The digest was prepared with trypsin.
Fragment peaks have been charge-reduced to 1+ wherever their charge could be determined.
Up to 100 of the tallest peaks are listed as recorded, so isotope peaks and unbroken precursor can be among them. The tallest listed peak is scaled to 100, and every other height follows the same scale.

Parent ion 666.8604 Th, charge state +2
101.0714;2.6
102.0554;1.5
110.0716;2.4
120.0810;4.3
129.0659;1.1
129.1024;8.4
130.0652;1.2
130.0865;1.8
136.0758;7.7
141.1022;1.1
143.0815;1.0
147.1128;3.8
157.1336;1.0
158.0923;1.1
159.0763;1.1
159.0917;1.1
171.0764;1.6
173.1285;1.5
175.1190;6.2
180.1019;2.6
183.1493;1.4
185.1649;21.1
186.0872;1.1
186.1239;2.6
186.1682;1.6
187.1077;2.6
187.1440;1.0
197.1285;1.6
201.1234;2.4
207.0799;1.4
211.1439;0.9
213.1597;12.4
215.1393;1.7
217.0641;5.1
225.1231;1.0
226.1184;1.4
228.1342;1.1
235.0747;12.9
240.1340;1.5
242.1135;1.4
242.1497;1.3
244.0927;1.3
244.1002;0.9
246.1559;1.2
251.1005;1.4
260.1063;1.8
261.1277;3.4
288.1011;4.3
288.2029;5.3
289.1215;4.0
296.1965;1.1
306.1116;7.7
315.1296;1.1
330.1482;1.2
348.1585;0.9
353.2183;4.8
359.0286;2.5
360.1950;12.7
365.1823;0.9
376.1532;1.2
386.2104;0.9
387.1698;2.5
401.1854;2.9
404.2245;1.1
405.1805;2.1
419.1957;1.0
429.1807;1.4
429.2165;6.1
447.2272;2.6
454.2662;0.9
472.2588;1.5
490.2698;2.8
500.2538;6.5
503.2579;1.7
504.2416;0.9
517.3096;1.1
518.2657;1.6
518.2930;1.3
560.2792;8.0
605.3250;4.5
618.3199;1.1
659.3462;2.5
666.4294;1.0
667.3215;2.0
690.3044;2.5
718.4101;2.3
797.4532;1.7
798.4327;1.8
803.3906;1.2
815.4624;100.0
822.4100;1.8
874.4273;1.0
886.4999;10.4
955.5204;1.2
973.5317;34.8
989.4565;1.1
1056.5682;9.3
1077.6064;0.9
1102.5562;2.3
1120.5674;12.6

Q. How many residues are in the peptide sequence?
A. It has 12 residues.

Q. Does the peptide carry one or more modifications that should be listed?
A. Yes, it bears oxidation on M3.

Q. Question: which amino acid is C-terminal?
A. Arginine (R).

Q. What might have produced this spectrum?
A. VIM[Oxidation]SAPLSTELR
Conf.: near certain
Close rivals: none close

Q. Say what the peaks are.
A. [(102.0554, "immonium E"), (158.0923, "y1-NH3"), (159.0763, "SA internal"), (173.1285, "LS-CO internal"), (175.1190, "y1"), (183.1493, "PL-CO internal"), (185.1649, "a2"), (186.1682, "a2 isotope"), (201.1234, "LS internal"), (207.0799, "M[Oxidation]S-CO internal"), (211.1439, "PL internal"), (213.1597, "b2"), (217.0641, "M[Oxidation]S-H2O internal"), (235.0747, "M[Oxidation]S internal"), (261.1277, "IM[Oxidation] internal"), (288.1011, "M[Oxidation]SA-H2O internal"), (288.2029, "y2"), (296.1965, "b3-CH4SO"), (306.1116, "M[Oxidation]SA internal"), (330.1482, "IM[Oxidation]S-H2O internal"), (348.1585, "IM[Oxidation]S internal"), (360.1950, "b3"), (419.1957, "IM[Oxidation]SA internal"), (429.2165, "b4-H2O"), (447.2272, "b4"), (454.2662, "b5-CH4SO"), (490.2698, "a5"), (500.2538, "b5-H2O"), (518.2657, "b5"), (518.2930, "y4"), (605.3250, "y5"), (718.4101, "y6"), (797.4532, "y7-H2O"), (798.4327, "y7-NH3"), (815.4624, "y7"), (886.4999, "y8"), (955.5204, "y9-H2O"), (973.5317, "y9"), (1056.5682, "y10-CH4SO"), (1102.5562, "y10-H2O"), (1120.5674, "y10")]

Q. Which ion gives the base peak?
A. Identity of m/z 815.4624: y7 - the last 7 residues (PLSTELR), charge 1+.

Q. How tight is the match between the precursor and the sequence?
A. By calculation the m/z is 666.8632, which means an error of -4.2 ppm.